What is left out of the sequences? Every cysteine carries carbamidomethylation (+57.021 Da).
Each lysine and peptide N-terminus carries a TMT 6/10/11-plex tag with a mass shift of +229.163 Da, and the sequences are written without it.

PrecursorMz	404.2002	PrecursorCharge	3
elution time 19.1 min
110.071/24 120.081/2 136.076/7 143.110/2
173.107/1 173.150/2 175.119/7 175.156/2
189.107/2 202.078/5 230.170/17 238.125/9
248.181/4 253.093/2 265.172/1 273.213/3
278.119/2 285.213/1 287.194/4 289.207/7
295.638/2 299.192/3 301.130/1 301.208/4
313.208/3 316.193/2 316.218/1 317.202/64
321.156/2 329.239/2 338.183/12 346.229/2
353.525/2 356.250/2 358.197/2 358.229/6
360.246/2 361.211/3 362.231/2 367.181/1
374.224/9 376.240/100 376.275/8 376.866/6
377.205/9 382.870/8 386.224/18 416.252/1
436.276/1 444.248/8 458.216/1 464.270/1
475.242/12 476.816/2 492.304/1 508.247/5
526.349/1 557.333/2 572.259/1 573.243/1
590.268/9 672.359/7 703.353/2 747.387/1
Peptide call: M[Oxidation]MLDHYR, probability 85% / MM[Oxidation]LDHYR, probability 10%
Chemical formula: C49[13C]4H84N13[15N]O14S2; Calculated monoisotopic mass: 1209.5837 Da; Precursor mass error: -4.1 ppm; Matched intensity: 33%; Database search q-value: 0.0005
Fragment assignments, taking the likeliest candidate:
immonium H: 110.07
immonium Y: 136.08
y1: 175.12
cleaved tag: 230.17
y3^2+: 238.13
y4^2+: 295.64
y2-NH3: 321.16
y2: 338.18
b1: 377.21
precursor-CH4SO^3+: 382.87
b2-CH4SO: 444.25
y3-NH3: 458.22
y3: 475.24
b2: 508.25
b3-CH4SO: 557.33
y4-H2O: 572.26
y4-NH3: 573.24
y4: 590.27
b4-CH4SO: 672.36
y5: 703.35

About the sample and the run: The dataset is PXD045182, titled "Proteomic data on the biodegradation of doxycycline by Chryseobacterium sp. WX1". The sample is from Chryseobacterium sp. P567. Conditions of this sample: strain: WX1; material: cells; time: 24 h; medium: doxycycline degradation medium. The enzyme used for digestion was trypsin. Precursors were fragmented using HCD; instrument: Orbitrap Exploris 480.